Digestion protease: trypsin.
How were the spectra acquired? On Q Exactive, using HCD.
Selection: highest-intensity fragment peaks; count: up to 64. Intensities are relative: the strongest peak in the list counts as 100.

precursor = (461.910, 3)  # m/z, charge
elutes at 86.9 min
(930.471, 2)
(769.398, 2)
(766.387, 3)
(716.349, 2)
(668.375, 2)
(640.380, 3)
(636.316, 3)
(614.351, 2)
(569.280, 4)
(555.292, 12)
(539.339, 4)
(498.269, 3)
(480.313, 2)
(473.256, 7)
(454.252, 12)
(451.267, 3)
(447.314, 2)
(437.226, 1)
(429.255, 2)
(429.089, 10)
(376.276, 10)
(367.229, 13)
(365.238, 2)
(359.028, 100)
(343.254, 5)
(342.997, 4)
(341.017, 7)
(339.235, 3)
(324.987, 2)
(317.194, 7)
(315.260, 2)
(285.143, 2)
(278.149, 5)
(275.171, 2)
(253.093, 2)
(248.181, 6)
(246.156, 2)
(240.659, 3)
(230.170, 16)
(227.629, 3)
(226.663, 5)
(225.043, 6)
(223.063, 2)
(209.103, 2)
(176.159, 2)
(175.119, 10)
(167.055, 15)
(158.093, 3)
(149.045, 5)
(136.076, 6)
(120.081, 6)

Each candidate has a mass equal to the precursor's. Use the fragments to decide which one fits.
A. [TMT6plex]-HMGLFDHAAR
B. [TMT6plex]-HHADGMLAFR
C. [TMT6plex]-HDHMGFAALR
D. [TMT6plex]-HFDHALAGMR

A; [TMT6plex]-HMGLFDHAAR. The number of matched b and y ions is 14 for A, 2 for B, 2 for C and 3 for D.

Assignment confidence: 99%
Fragment ions:
* 120.08 = imm(F)
* 158.09 = y(1)-NH3
* 175.12 = y(1)
* 227.63 = y(4)(2+)
* 230.17 = tag ion
* 246.16 = y(2)
* 278.15 = b(3)(2+)
* 285.14 = y(5)(2+)
* 317.19 = y(3)
* 339.24 = a(1)
* 367.23 = b(1)
* 437.23 = y(4)-NH3
* 454.25 = y(4)
* 498.27 = b(2)
* 555.29 = b(3)
* 569.28 = y(5)
* 640.38 = a(4)
* 668.38 = b(4)
* 716.35 = y(6)
* 930.47 = b(6)